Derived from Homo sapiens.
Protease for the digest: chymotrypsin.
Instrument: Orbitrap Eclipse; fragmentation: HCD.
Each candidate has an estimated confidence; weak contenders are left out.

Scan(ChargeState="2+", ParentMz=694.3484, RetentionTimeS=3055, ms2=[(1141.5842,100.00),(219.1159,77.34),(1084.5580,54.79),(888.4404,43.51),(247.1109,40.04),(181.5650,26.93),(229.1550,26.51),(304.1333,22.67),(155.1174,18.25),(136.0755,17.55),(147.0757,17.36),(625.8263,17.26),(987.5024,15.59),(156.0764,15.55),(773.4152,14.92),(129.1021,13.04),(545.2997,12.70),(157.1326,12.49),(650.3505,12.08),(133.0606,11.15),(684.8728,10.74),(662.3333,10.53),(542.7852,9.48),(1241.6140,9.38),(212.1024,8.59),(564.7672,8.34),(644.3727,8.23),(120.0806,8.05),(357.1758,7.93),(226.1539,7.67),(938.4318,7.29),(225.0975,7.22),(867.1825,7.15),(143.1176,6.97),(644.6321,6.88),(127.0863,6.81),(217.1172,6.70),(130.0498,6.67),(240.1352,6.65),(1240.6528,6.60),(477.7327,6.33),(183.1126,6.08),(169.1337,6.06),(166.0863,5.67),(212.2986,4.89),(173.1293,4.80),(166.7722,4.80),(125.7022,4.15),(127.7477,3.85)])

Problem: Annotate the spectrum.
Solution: 147.0757: y1 +Q; 545.2997: y4 +REL; 644.3727: y5 +V; 773.4152: y6 +E; 888.4404: y7 +D; 987.5024: y8 +V; 1084.5580: y9 +P; 542.7852: y9(2+); 1141.5842: y10 +G; 1240.6528: y11 +V; 247.1109: b2 +M[Oxidation]V; 304.1333: b3 +G; 564.7672: b10(2+); 1241.6140: b11 +L; 130.0498: y1-NH3; 183.1126: b2-CH4SO; 240.1352: b3-CH4SO; 219.1159: a2

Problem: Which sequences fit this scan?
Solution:
* M[Oxidation]VGPVDEVRELQ	almost certain, 99%

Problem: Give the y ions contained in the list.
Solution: y1, y4, y5, y6, y7, y8, y9, y10 and y11.

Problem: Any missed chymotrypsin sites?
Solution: The sequence shows 1: after L11.